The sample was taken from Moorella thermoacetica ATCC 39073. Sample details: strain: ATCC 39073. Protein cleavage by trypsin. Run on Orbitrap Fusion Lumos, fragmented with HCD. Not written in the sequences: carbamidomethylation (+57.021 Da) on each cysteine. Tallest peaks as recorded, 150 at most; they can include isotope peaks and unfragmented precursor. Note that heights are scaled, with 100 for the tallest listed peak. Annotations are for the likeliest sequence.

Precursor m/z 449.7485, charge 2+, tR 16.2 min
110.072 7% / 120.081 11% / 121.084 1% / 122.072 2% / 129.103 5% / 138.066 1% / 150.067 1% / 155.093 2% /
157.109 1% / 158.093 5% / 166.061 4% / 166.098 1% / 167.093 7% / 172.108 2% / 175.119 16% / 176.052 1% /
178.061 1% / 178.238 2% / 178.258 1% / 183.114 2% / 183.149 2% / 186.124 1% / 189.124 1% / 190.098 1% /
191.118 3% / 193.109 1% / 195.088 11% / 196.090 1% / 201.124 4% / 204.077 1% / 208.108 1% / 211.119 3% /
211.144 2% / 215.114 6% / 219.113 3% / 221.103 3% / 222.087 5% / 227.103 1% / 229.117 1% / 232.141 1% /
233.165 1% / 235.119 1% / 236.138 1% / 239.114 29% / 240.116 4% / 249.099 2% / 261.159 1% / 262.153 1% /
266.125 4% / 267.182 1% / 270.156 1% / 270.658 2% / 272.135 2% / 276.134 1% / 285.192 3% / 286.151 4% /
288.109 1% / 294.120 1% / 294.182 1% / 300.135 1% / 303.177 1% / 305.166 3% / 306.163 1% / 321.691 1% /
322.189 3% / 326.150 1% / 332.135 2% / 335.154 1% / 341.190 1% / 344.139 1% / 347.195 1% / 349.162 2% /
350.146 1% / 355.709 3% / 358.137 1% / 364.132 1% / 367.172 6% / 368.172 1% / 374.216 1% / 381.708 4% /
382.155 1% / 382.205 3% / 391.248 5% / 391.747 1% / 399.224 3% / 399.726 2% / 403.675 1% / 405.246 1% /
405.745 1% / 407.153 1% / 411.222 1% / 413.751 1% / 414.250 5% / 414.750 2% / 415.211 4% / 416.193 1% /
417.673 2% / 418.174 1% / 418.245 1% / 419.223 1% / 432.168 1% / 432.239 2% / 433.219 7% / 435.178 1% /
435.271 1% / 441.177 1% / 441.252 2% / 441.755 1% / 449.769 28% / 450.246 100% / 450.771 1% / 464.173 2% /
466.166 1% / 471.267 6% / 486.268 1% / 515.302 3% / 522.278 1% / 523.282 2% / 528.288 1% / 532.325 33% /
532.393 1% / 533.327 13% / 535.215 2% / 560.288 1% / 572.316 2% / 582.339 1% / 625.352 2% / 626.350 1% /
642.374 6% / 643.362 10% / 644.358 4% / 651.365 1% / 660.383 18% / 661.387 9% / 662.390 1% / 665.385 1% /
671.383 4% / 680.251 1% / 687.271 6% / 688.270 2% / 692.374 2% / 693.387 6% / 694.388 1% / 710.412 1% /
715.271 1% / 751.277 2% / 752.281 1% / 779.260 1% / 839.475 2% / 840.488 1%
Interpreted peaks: y1 at 175.119, y2 at 322.189, y3 at 435.271, y4 at 532.325, y5 at 660.383, y6^2 at 399.224, b2 at 239.114, b3 at 367.172, y1-H2O at 157.109, y1-NH3 at 158.093, y3-NH3 at 418.245, y4-NH3 at 515.302, y5-NH3 at 643.362, b2-H2O at 221.103, b3-H2O at 349.162, b3-NH3 at 350.146, b5-NH3 at 560.288, a2 at 211.119, PL-CO internal at 183.149, PL internal at 211.144, LF-CO internal at 233.165, LF internal at 261.159, HQ internal at 266.125, QPLF internal at 486.268, imm(H) at 110.072, imm(F) at 120.081, imm(F) 13C at 121.084, b2 13C at 240.116, b3 13C at 368.172, y6^2 13C at 399.726, y4 13C at 533.327, y5 13C at 661.387, y5 13C2 at 662.390
Candidate: THQPLFR 99%
Modifications: none | Monoisotopic mass: 897.4821 Da | Precursor mass error: +0.4 ppm | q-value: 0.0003 | Order not shown by the fragments: none
Further peaks fit a co-eluting peptide: EVVTPAGAR (2+), giving b2 at 229.117, y3 at 303.177, y4 at 374.216, y5 at 471.267, y6 at 572.316, y7 at 671.383